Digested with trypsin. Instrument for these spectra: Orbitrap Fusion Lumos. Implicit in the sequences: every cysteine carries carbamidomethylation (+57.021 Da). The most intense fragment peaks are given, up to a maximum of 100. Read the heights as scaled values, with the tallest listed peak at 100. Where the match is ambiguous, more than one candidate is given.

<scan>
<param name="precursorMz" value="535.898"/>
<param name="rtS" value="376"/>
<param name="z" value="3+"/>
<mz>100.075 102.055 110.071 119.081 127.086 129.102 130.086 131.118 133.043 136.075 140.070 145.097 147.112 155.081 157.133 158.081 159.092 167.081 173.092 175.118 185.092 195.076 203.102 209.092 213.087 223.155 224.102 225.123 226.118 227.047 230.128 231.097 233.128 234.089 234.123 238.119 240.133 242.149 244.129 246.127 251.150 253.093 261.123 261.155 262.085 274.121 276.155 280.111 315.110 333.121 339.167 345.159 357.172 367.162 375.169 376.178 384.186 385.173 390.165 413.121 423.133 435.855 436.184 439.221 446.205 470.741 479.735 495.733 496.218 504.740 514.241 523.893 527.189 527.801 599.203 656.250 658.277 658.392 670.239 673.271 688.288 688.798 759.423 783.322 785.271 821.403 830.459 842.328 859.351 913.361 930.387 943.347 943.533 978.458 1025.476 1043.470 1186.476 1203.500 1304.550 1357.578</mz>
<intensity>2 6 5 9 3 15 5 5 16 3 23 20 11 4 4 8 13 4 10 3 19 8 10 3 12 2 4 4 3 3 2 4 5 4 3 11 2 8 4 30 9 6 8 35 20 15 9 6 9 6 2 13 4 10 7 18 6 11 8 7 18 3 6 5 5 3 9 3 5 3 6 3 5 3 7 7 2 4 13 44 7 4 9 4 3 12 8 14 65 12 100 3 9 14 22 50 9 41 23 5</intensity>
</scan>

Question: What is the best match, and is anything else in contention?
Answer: ETATCLAWCHDNK (0.99)

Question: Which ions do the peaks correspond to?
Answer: 102.06 [a1], 110.07 [imm. H], 129.10 [y1-H2O], 130.09 [y1-NH3], 133.04 [imm. C(cam)], 145.10 [internal TA-CO], 147.11 [y1], 155.08 [internal TA-H2O], 159.09 [imm. W], 173.09 [internal TA], 203.10 [a2], 213.09 [b2-H2O], 231.10 [b2], 234.09 [internal TC-CO], 244.13 [y2-NH3], 246.13 [internal CL-CO], 253.09 [internal HD], 261.16 [y2], 262.09 [internal TC], 274.12 [internal CL], 315.11 [internal ATC-H2O], 333.12 [internal ATC], 345.16 [internal CLA], 375.17 [internal TCL], 376.18 [y3], 385.17 [b4-H2O], 413.12 [internal CHD], 446.21 [internal ATCL], 496.22 [y4-NH3], 599.20 [internal WCHD], 656.25 [y5-NH3], 673.27 [y5], 842.33 [y6-NH3], 859.35 [y6], 913.36 [y7-NH3], 930.39 [y7], 1043.47 [y8], 1186.48 [y9-NH3], 1203.50 [y9], 1304.55 [y10], 1357.58 [y11-H2O]

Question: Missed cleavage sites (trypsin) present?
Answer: Count: 0.

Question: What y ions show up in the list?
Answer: y1, y2, y3, y5, y6, y7, y8, y9 and y10.

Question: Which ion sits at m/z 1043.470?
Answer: m/z 1043.470 is assigned as y8, that is, the last 8 residues (LAWCHDNK), charge 1+.

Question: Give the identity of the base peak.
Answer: The ion y7 gives the peak at m/z 930.387; it corresponds to the last 7 residues (AWCHDNK), charge 1+.